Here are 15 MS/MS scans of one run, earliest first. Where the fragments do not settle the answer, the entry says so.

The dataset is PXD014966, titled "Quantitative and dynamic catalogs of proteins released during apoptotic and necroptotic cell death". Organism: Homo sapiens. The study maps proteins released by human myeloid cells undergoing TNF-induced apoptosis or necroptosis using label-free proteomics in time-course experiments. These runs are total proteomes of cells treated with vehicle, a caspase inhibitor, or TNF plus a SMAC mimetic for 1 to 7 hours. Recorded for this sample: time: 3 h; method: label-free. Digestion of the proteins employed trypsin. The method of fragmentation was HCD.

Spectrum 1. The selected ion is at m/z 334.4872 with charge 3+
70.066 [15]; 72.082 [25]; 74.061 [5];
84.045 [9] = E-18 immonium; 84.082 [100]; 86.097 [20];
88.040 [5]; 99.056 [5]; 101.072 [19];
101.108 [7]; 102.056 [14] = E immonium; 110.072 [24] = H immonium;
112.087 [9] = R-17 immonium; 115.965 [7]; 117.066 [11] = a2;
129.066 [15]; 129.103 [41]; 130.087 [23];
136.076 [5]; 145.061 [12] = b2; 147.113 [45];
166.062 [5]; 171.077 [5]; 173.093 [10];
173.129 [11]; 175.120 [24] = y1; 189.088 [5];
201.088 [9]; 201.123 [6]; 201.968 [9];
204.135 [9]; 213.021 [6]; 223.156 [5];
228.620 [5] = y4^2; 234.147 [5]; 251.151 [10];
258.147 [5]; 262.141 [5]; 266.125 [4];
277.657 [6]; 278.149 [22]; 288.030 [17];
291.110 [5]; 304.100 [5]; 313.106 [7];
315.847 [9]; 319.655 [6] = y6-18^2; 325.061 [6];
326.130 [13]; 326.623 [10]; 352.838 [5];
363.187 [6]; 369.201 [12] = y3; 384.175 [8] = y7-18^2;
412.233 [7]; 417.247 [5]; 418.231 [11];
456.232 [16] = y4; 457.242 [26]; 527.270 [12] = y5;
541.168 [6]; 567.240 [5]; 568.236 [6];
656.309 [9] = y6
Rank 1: SGAEEASGHR at M+1 (firm)
PTMs: none
Calculated monoisotopic mass: 999.4370 Da
Residues whose order the peaks leave open: S1-G2, A3-E4, G8-H9

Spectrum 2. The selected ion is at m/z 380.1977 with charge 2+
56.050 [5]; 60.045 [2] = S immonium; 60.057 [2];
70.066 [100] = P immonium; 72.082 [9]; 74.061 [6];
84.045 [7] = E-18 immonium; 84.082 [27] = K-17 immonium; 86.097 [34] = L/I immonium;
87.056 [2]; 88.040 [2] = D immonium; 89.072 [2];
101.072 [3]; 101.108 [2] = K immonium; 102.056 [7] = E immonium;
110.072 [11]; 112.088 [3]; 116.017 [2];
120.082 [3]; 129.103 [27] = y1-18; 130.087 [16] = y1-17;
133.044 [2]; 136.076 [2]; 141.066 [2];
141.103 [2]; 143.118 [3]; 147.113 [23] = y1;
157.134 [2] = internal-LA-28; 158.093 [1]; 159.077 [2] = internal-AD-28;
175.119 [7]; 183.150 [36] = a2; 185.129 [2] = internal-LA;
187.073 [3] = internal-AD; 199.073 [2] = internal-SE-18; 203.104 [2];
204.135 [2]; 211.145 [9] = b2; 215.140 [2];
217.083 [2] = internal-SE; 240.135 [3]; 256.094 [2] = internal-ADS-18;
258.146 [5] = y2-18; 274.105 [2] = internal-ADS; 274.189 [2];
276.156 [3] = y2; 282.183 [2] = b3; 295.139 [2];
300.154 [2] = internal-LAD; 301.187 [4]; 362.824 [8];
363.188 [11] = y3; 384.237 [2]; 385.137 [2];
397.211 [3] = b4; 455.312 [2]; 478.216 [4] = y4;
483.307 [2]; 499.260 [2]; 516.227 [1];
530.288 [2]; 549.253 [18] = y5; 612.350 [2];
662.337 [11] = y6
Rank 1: PLADSEK (firm)
PTMs: none
Calculated monoisotopic mass: 758.3810 Da
Residues whose order the peaks leave open: none

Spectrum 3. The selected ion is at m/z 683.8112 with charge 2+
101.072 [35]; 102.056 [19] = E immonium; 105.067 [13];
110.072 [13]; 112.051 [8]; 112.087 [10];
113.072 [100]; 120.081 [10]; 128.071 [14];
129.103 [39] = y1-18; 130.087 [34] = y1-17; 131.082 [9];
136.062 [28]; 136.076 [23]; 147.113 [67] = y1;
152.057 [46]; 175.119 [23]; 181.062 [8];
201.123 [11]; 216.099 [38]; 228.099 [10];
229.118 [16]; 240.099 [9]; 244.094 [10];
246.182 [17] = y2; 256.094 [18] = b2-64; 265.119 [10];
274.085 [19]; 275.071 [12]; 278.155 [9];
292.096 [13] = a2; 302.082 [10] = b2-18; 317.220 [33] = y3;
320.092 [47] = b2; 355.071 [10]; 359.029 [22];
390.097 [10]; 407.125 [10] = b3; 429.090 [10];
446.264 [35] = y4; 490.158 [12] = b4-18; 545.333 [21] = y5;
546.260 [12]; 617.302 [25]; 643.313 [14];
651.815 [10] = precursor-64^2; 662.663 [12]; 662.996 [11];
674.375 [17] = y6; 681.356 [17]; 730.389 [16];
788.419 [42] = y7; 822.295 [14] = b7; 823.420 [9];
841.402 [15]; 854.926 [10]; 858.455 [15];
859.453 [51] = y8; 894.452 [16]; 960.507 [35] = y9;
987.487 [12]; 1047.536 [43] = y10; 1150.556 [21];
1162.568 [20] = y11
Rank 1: (+57.02)-M(+15.99)DSTANEVEAVK (good)
PTMs: carbamidomethylation on the N-terminus and oxidation on M1
Calculated monoisotopic mass: 1365.6082 Da
Residues whose order the peaks leave open: none

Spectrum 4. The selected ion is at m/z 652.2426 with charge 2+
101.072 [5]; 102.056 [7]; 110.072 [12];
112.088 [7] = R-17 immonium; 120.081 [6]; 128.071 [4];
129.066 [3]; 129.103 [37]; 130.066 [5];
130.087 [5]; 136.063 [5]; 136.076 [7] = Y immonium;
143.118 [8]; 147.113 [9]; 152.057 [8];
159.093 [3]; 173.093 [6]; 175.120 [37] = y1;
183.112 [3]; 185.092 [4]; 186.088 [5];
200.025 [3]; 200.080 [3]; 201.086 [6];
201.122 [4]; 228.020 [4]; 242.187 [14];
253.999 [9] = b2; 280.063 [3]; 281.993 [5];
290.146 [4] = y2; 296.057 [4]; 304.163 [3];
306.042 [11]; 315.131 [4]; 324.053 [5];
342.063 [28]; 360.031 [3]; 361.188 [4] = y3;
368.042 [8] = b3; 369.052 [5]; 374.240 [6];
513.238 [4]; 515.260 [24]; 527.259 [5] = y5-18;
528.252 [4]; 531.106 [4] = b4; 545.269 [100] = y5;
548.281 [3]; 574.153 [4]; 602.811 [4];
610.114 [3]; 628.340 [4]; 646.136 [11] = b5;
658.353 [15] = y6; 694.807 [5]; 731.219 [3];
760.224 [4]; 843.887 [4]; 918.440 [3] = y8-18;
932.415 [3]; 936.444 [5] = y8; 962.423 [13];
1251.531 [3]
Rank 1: AENYDIPSADR plus an iron(III) ion in place of three protons (+52.911 Da), site not determined (good)

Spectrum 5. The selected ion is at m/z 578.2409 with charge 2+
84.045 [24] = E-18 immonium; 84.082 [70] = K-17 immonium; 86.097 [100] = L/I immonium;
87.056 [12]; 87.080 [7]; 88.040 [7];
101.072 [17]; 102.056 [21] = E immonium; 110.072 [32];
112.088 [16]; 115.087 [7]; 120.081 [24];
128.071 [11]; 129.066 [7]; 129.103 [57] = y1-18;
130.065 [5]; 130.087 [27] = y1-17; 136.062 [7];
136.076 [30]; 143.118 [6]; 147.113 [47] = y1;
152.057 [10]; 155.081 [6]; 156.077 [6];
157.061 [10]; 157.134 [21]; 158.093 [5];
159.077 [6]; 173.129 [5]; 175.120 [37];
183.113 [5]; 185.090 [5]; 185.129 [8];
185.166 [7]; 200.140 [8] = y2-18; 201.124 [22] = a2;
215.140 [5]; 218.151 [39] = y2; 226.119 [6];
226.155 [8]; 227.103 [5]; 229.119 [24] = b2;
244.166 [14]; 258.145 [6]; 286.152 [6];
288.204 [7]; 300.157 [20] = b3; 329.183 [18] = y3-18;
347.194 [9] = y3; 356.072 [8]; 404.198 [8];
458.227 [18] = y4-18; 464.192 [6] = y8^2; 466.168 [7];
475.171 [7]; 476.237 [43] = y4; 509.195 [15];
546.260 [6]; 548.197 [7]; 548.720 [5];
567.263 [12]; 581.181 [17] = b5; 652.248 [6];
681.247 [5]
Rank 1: VEAIDVEEAK plus an iron(III) ion in place of three protons (+52.911 Da), site not determined (good)

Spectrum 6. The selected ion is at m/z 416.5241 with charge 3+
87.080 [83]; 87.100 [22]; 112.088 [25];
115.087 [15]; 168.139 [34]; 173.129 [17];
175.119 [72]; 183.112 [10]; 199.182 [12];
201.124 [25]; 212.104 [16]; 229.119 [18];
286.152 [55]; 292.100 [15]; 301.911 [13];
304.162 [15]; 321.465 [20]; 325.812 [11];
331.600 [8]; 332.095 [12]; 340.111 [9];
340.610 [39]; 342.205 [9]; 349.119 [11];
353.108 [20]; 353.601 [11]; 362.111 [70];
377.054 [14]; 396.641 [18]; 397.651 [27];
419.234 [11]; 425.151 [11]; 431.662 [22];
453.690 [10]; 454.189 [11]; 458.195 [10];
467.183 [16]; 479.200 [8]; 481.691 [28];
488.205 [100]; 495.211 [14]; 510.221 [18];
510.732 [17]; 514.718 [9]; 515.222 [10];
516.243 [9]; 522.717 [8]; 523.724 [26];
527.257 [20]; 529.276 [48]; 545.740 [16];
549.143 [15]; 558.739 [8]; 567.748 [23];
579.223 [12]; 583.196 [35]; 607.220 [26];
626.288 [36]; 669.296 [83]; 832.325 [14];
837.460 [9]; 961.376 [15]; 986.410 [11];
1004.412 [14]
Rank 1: no reliable match

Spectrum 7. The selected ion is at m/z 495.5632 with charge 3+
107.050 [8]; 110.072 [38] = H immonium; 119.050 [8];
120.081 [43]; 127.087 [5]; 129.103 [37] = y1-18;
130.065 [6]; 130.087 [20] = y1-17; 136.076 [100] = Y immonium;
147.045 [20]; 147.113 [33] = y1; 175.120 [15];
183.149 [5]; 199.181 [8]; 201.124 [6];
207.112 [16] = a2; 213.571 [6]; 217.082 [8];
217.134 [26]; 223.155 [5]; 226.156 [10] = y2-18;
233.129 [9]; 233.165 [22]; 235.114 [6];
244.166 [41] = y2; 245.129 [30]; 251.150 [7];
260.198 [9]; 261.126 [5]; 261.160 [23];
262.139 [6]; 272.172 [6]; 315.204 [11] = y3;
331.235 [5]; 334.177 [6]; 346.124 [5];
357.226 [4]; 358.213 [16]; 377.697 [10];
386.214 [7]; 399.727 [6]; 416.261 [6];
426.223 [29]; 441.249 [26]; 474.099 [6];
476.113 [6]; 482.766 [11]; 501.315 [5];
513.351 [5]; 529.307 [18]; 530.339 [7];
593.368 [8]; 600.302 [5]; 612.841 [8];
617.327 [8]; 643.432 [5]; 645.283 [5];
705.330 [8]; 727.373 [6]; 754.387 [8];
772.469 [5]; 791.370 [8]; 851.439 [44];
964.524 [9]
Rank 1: AYYHLLEQVAPK plus an iron(III) ion in place of three protons (+52.911 Da), site not determined (tentative)

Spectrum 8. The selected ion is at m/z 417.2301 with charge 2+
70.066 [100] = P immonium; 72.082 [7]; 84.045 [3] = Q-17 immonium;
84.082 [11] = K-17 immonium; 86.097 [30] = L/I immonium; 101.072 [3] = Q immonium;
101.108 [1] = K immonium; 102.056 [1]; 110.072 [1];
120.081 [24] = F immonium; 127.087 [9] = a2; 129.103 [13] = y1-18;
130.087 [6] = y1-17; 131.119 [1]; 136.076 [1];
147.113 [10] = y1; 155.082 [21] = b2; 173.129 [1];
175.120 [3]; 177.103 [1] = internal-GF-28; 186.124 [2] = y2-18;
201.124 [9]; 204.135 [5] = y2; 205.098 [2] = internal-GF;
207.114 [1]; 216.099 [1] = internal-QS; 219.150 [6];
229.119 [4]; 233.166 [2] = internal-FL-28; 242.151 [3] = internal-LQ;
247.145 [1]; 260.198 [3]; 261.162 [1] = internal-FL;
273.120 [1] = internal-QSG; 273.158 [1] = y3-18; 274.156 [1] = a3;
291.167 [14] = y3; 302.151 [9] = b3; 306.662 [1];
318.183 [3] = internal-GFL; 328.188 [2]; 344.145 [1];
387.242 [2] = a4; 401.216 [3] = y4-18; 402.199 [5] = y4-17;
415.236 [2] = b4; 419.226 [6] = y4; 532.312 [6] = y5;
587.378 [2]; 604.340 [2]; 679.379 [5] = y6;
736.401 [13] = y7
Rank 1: PGFLQSGK (firm)
PTMs: none
Calculated monoisotopic mass: 832.4443 Da
Residues whose order the peaks leave open: none

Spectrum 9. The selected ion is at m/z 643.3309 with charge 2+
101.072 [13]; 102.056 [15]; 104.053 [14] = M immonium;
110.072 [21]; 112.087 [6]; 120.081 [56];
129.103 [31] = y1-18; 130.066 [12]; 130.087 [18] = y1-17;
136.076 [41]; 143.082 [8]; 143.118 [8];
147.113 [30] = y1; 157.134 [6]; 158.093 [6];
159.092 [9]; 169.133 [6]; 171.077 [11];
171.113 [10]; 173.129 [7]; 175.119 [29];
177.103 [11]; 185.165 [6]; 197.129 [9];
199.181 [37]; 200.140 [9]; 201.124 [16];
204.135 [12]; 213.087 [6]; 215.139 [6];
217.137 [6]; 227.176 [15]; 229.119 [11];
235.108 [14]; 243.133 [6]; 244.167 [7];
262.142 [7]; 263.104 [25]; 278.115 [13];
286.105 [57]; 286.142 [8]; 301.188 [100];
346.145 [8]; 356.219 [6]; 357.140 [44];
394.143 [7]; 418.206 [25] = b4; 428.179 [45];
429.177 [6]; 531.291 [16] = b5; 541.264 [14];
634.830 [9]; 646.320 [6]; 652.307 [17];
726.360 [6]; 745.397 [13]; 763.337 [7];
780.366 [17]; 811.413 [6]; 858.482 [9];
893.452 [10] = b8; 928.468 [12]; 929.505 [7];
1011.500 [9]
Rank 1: TGKMLM(+15.99)SKMNK at M+1 (speculative); else TGKMLMSKM(+15.99)NK at M+1 (speculative)

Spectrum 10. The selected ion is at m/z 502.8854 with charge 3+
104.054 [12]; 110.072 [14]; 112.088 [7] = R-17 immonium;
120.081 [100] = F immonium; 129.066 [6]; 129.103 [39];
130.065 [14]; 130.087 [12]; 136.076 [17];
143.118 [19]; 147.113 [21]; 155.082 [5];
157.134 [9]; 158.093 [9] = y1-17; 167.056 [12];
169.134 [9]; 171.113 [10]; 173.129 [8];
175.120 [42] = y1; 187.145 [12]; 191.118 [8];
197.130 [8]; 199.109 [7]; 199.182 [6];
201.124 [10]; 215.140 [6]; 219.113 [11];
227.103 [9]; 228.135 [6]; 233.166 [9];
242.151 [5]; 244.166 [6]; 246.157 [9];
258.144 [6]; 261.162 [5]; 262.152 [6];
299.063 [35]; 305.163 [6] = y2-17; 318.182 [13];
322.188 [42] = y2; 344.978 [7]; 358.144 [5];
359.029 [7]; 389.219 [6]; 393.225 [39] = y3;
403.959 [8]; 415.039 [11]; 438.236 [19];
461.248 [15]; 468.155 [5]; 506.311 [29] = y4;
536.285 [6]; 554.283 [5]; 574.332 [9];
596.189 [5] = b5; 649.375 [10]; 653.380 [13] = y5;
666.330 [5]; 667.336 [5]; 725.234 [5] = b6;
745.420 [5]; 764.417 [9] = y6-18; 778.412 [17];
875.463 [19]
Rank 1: KADVEEEFLAFR with an iron(III) ion in place of three protons (+52.911 Da) (unlocalised) (good)

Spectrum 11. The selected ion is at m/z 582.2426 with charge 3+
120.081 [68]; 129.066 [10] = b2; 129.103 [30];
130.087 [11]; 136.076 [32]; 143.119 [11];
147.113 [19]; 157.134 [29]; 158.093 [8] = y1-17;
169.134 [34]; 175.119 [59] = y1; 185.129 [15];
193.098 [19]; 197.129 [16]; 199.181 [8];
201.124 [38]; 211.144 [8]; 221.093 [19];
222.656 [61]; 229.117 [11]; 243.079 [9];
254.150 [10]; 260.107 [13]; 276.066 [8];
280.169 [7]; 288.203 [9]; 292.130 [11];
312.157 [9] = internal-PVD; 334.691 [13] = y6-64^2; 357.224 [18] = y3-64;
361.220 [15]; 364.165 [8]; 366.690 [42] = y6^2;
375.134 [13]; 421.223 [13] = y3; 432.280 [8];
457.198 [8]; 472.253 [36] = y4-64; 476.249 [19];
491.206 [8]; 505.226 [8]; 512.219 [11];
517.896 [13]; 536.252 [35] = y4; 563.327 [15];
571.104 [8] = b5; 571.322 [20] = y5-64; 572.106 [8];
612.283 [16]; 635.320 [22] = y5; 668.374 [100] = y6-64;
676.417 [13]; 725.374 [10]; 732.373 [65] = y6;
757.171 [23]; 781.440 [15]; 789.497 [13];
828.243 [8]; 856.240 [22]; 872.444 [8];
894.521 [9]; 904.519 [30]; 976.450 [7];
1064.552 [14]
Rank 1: GAEEMETVIPVDVM(+15.99)R with an iron(III) ion in place of three protons (+52.911 Da); the site is not settled (good)

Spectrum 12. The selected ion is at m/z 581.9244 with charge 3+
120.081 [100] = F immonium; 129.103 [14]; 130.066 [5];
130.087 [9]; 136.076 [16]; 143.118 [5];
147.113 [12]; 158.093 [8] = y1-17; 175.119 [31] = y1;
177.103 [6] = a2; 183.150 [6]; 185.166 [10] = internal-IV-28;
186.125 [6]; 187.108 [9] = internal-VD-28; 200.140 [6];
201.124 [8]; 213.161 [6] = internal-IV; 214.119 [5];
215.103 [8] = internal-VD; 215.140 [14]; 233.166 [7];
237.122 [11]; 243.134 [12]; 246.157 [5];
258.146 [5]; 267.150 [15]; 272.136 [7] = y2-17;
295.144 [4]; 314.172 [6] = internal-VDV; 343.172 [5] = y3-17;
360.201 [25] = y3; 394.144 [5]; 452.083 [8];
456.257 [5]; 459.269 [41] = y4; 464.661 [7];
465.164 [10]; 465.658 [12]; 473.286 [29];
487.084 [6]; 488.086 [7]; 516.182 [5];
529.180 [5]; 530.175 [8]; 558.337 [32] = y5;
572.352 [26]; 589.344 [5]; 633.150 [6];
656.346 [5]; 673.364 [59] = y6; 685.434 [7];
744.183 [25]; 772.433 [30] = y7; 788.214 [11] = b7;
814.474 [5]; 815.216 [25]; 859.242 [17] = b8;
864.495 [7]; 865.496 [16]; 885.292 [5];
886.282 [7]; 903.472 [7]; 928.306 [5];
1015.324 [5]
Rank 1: GFGTDEQAIVDVVANR, carrying an iron(III) ion in place of three protons (+52.911 Da) at an undetermined site (good)

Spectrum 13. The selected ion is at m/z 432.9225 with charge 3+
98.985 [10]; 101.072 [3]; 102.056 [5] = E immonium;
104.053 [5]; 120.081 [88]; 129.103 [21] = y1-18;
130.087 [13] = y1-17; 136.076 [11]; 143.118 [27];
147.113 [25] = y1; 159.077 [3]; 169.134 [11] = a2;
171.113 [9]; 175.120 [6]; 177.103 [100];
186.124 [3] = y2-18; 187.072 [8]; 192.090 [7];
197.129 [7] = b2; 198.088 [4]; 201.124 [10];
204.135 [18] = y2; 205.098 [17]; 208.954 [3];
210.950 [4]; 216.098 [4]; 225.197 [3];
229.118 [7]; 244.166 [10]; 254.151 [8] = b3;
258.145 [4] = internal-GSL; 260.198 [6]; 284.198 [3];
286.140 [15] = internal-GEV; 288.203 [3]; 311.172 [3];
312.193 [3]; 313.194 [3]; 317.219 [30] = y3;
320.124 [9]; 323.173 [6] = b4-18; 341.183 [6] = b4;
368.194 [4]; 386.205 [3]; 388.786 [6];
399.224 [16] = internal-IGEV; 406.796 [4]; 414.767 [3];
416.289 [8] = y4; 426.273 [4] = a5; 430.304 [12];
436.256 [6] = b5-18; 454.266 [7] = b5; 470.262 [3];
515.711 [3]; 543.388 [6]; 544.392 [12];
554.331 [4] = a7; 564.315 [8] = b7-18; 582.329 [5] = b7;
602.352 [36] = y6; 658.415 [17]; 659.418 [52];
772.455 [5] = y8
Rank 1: PVGSLAGIGEVLGK (firm)
PTMs: none
Calculated monoisotopic mass: 1295.7449 Da
Residues whose order the peaks leave open: P1-V2, G9-E10

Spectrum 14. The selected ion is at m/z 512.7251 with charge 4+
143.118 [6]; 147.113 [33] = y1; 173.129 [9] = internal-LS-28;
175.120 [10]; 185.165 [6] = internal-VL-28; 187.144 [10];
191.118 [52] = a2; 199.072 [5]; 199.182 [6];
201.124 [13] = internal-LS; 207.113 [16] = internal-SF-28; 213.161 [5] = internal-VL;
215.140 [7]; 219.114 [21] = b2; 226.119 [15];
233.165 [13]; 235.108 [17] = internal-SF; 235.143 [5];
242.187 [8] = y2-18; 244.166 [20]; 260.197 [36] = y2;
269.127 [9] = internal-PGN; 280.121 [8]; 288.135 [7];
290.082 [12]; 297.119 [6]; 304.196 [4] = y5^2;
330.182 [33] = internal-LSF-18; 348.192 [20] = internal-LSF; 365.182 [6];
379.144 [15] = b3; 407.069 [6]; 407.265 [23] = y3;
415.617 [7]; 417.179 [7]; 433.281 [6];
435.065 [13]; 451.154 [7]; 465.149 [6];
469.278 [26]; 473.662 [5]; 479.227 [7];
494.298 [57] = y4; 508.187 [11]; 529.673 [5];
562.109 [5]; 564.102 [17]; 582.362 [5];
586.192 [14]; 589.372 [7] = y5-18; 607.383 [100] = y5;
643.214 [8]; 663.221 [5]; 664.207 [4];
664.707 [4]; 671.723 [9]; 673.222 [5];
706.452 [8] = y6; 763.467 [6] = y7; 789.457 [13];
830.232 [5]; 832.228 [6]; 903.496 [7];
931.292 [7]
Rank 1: AFC(+57.02)EPGNVENNGVLSFIK + an iron(III) ion in place of three protons (+52.911 Da) (site open) (good)

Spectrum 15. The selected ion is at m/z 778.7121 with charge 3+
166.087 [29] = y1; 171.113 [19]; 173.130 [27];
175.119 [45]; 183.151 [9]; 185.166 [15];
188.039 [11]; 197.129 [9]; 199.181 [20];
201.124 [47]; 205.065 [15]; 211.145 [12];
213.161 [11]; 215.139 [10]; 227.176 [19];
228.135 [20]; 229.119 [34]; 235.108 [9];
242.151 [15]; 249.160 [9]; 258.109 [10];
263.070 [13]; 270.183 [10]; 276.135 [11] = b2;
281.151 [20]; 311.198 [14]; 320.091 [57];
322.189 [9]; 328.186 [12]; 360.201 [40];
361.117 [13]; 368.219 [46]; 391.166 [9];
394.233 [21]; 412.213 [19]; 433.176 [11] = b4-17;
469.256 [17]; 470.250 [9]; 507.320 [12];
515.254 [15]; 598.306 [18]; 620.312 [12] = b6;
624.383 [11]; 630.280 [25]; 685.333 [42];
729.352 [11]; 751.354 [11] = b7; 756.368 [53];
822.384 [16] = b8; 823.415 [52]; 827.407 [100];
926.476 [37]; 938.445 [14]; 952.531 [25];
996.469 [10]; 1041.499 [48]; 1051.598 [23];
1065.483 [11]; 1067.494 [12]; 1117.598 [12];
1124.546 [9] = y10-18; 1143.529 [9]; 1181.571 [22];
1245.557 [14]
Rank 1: FQSSAVMALQEAC(+57.02)EAYLVGLF (fair)